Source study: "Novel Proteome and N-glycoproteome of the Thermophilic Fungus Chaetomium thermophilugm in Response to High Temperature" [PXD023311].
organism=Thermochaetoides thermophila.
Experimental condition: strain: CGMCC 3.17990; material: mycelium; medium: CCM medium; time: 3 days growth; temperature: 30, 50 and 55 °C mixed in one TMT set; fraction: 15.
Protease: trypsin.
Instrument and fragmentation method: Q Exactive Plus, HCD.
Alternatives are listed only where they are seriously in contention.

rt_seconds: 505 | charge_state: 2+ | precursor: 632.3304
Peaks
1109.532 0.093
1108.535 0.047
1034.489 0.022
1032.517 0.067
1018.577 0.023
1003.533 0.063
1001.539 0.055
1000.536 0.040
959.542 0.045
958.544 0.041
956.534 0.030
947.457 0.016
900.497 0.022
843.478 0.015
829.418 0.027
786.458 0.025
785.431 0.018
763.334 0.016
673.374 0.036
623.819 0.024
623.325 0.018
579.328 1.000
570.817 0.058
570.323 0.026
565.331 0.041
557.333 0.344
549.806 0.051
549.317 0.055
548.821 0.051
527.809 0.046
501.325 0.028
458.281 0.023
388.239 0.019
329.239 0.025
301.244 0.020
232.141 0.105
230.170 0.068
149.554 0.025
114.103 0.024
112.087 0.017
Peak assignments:
232.141: y2 +GR
763.334: y7
947.457: y9 +AL
388.239: b2 +[TMT6plex]-SA
501.325: b3 +L
1032.517: b8
785.431: b6-H2O
623.325: parent-H2O^2
623.819: parent-NH3^2
112.087: imm. R-NH3
230.170: tag ion
Hits:
1. [TMT6plex]-SALTSNNN[Deamidated]GR - about even
Measured neutral mass: 1262.646 Da